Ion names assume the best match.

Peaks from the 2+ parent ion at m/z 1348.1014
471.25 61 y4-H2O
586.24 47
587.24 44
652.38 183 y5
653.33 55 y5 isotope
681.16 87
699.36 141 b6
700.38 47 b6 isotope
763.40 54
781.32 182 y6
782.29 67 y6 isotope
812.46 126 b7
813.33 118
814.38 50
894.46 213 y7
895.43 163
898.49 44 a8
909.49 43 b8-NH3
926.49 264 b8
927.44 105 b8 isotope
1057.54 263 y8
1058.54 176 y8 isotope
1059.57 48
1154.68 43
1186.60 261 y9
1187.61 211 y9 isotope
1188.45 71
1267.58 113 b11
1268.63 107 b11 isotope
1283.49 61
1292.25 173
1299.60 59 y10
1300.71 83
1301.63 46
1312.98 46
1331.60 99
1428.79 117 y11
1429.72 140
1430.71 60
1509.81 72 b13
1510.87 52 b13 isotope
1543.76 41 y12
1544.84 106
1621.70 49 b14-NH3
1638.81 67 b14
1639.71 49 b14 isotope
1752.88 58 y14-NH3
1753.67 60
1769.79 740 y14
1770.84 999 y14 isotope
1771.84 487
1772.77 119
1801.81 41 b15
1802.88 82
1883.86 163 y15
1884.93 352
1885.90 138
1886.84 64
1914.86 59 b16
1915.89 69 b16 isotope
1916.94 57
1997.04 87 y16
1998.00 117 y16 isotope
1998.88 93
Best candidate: IPDEEDLNPEDEIEYLEYEGQR
Confidence in the match: 0.99
Close rivals: none
Chemical formula: C116H171N27O47
Share of listed intensity explained: 65%
Backbone bonds with an ion: 11 of 21
Protein match: Translation initiation factor 5A (eif5a, A0A8T5CTH5)
Residues: 100-121
Taxon: Haloferax volcanii

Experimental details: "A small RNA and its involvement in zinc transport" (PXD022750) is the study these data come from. Species sampled: Haloferax volcanii. Cells lysed by sonication; cytosolic and membrane fractions separated by ultracentrifugation; 20 µg protein by 1D SDS-PAGE, 10 gel slices, in-gel trypsin digestion; C18 nano-LC (EASY-nLC II), 86 min gradient, LTQ Orbitrap Velos Pro, label-free. Conditions of this sample: strain: H66; genotype: wild type; material: cells; extract: cytosolic fraction; medium: Hv-Ca medium with uracil; time: exponential phase (OD650 0.6-0.74). Cleavage enzyme: trypsin. Fragmentation: CID; instrument: LTQ Orbitrap Velos. MS2 resolution: low (0.5 m/z tolerance).